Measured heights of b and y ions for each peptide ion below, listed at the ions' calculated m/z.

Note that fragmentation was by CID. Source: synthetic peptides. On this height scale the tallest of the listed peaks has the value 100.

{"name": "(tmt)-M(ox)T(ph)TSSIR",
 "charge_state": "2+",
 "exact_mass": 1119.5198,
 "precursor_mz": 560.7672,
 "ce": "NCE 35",
 "mz": [175.119,282.161,288.203,375.235,377.206,462.267,563.315,659.267,744.329,746.299,833.331,946.415],
 "height": [62,2,46,100,28,98,46,13,9,36,3,18],
 "label": ["y1","y5^2+","y2","y3","b1","y4","y5","b3","y6","b4","b5","b6"]}

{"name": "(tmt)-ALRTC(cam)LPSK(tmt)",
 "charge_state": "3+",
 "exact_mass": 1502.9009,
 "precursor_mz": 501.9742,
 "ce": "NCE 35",
 "mz": [188.642,280.684,285.700,301.207,336.224,337.226,376.276,414.291,416.239,417.241,463.308,467.765,472.781,521.307,545.816,560.361,564.823,570.393,602.358,673.445,831.471,833.475,934.523,944.555],
 "height": [1,20,8,3,6,2,15,5,10,7,18,6,30,2,2,84,3,3,7,100,1,2,2,4],
 "label": ["y1^2+","y3^2+","b3^2+","b1","b4^2+","y4^2+","y1","b2","b5^2+","y5^2+","y2","y6^2+","b6^2+","b7^2+","y7^2+","y3","b8^2+","b3","y8^2+","y4","b5","y5","y6","b6"]}

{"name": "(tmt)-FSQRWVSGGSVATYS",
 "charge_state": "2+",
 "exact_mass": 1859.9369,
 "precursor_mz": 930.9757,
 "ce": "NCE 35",
 "mz": [370.161,377.239,441.198,464.271,560.809,589.319,592.329,617.830,627.298,635.315,661.346,684.320,699.344,710.880,742.860,746.399,748.430,796.923,828.373,878.454,934.510,1033.578,1120.610,1177.632,1234.653,1269.622,1321.685,1397.681,1420.753,1484.713,1491.791,1592.838],
 "height": [1,3,2,2,4,2,3,6,2,2,40,1,2,48,9,87,8,100,17,50,1,16,5,3,3,3,5,2,9,7,9,3],
 "label": ["y3","b1","y4","b2","b7^2+","b8^2+","b3","b9^2+","y6","y12^2+","b10^2+","y7","y13^2+","b11^2+","y14^2+","b12^2+","b4","b13^2+","y9","b14^2+","b5","b6","b7","b8","b9","y12","b10","y13","b11","y14","b12","b13"]}

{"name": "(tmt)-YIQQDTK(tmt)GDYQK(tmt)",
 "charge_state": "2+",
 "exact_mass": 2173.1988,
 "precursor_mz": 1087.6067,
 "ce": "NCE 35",
 "mz": [376.276,393.234,504.334,506.318,634.376,649.379,667.398,668.387,696.898,706.893,754.411,762.435,770.922,782.425,834.951,835.943,839.446,877.462,891.494,899.972,978.509,1196.704,1297.752,1335.767,1392.789,1412.779,1507.816,1540.837,1668.896,1670.879,1781.980,1798.938],
 "height": [12,10,5,13,13,35,94,25,1,3,30,14,4,4,7,3,23,94,19,15,6,9,80,15,5,14,100,8,10,6,8,10],
 "label": ["y1","b1","y2","b2","b3","y7^2+","y3","b7^2+","b8^2+","y8^2+","b9^2+","b4","y9^2+","y4","y10^2+","b10^2+","y5","b5","y11^2+","b11^2+","b6","y6","y7","b7","b8","y8","b9","y9","y10","b10","y11","b11"]}

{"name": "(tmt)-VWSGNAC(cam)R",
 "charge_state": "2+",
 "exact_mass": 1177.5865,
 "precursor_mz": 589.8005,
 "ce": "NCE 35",
 "mz": [175.119,260.618,329.239,335.150,406.187,515.318,520.230,577.251,602.350,659.371,664.283,773.414,844.451,850.362,1004.482],
 "height": [8,3,38,2,4,21,3,23,13,11,31,24,36,100,19],
 "label": ["y1","y4^2+","b1","y2","y3","b2","y4","y5","b3","b4","y6","b5","b6","y7","b7"]}

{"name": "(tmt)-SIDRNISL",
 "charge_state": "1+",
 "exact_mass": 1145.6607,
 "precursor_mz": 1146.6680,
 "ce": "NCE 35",
 "mz": [430.286,545.313,602.362,701.414,717.389,815.457,830.473,928.541,1015.573],
 "height": [4,31,100,16,5,14,4,17,28],
 "label": ["b2","b3","y5","b4","y6","b5","y7","b6","b7"]}

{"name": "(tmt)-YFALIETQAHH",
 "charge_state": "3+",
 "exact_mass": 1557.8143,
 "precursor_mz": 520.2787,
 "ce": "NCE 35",
 "mz": [156.077,293.136,297.143,361.664,364.173,393.234,418.206,474.749,492.231,510.267,540.302,593.279,611.339,702.380,722.322,724.423,835.406,837.507,966.550],
 "height": [2,3,6,5,10,1,19,8,15,1,5,39,32,22,45,100,11,23,7],
 "label": ["y1","y2","y5^2+","y6^2+","y3","b1","y7^2+","y8^2+","y4","y9^2+","b2","y5","b3","b10^2+","y6","b4","y7","b5","b6"]}

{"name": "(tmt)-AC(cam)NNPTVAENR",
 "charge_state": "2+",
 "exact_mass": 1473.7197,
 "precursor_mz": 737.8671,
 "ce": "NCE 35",
 "mz": [289.162,301.207,418.204,461.238,489.242,507.752,575.281,587.767,588.310,689.324,786.410,887.424,900.453,986.493,1014.496,1057.530,1174.527,1186.572,1300.615],
 "height": [37,16,7,13,23,1,24,2,11,100,70,28,22,57,20,27,32,71,18],
 "label": ["y2","b1","y3","b2","y4","y9^2+","b3","y10^2+","y5","b4","y7","b6","y8","b7","y9","b8","y10","b9","b10"]}

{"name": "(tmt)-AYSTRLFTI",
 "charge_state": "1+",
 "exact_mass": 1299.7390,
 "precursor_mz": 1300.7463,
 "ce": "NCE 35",
 "mz": [464.271,551.303,649.403,652.350,750.451,808.451,837.483,921.536,1000.546,1068.604,1169.652],
 "height": [26,29,15,19,16,87,15,18,16,32,100],
 "label": ["b2","b3","y5","b4","y6","b5","y7","b6","y8","b7","b8"]}

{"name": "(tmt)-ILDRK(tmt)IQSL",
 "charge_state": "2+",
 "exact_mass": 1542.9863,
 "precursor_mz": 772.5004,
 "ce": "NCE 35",
 "mz": [343.254,364.237,409.271,456.338,487.321,542.866,544.835,571.365,599.408,601.377,663.437,706.953,727.466,817.534,973.636,1084.724,1088.662,1197.808,1201.747],
 "height": [14,1,2,5,100,16,13,75,23,10,65,71,14,13,61,2,8,5,13],
 "label": ["b1","b4^2+","y5^2+","b2","y6^2+","b5^2+","y7^2+","b3","b6^2+","y8^2+","b7^2+","b8^2+","b4","y5","y6","b5","y7","b6","y8"]}

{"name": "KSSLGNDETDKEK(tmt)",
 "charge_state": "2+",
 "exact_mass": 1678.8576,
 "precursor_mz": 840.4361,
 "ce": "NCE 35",
 "mz": [376.276,416.250,473.272,489.769,505.318,547.282,587.315,588.281,604.304,633.413,652.802,689.357,702.342,748.440,776.389,831.384,849.488,932.432,1047.459,1093.557,1175.554,1207.600,1264.622,1304.596],
 "height": [30,2,17,6,10,1,6,6,3,1,54,3,2,9,14,100,1,20,3,6,11,9,1,15],
 "label": ["y1","b4","b5","y6^2+","y2","y7^2+","b6","b11^2+","y8^2+","y3","b12^2+","y10^2+","b7","y4","y12^2+","b8","y5","b9","b10","y7","b11","y8","y9","b12"]}